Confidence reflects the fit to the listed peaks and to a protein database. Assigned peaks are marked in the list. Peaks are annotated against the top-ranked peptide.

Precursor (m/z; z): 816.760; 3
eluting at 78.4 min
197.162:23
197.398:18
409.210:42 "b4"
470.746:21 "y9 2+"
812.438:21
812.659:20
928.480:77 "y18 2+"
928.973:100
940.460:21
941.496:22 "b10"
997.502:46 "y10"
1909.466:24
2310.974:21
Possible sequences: {"(pyro)-QPSLLAPPGPPNWLGPPTQSGTPR": 0.60, "other": 0.40}
Precursor neutral mass: 2447.258 Da

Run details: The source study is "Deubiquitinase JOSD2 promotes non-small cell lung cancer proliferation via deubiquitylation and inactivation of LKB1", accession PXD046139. Biological source: Homo sapiens. The sample: material: cell lysate affinity pull-down. The peptides result from digestion with trypsin. The fragmentation method was HCD, and the measurements were made on Q Exactive Plus.